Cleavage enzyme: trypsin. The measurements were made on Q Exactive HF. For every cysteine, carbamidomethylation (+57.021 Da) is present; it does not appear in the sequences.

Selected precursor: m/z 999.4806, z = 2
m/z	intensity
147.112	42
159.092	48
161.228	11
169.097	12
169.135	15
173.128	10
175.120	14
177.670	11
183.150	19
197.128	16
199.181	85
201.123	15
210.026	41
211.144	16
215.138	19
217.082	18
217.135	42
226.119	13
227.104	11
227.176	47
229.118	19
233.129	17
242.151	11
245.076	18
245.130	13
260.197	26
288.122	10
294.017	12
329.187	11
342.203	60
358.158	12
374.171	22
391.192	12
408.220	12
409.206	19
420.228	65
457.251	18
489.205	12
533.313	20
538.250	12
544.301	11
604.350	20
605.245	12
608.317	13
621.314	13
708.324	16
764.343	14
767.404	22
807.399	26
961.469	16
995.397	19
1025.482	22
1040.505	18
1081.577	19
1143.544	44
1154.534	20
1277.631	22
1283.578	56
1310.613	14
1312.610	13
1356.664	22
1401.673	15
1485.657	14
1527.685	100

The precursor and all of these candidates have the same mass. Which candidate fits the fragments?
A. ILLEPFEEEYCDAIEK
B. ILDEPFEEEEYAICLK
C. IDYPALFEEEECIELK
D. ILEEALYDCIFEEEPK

B.

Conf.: probable, 90%
Fragment assignments:
147.112,y1
199.181,a2
201.123,int. LD-CO
217.082,int. DE-CO
217.135,int. PF-CO
227.104,int. EP
227.176,b2
229.118,int. LD
245.076,int. DE
245.130,int. PF
260.197,y2
342.203,b3
358.158,int. LDE
374.171,int. EPF
420.228,y3
533.313,y4
604.350,y5
764.343,y12++
767.404,y6
1025.482,y8
1154.534,y9
1283.578,y10
1527.685,y12